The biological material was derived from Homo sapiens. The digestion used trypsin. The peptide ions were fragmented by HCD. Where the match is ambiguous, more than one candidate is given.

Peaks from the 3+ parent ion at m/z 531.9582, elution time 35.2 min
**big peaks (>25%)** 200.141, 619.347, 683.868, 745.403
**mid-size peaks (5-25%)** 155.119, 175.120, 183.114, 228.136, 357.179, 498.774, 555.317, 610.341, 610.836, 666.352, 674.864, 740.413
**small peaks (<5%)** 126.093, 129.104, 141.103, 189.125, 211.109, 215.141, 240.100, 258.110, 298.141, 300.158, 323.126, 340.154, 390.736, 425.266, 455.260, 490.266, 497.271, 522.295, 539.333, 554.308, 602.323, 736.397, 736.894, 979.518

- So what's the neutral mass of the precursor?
  From (m/z − 1.00728) × 3 we get 1592.853 Da.

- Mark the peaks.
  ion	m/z
y(1)+ +R	175.120
y(6)++	390.736
y(7)++ +E	455.260
y(8)++ +S	498.774
y(9)++ +I	555.317
y(10)++ +Q	619.347
y(11)++ +E	683.868
y(12)++ +L	740.413
b(2)+ +NL	228.136
b(3)+ +E	357.179
y(4)-NH3+	522.295
y(8)-NH3+	979.518
y(8)-NH3++	490.266
y(10)-H2O++	610.341
y(10)-NH3++	610.836
y(11)-H2O++	674.864
b(2)-NH3+	211.109
b(3)-NH3+	340.154
a(2)+	200.141
internal EQ-H2O	240.100
internal EQ	258.110

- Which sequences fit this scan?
  NLEQISEQIHARR
Est. probability: 99%

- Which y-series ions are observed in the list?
  y1, y6, y7, y8, y9, y10, y11 and y12.

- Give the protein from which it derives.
  SH3 domain-binding protein 5-like (SH3BP5L, Q7L8J4), residues 263 to 275.

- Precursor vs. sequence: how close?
  The theoretical m/z is 531.9534, which gives an error of +9.1 ppm.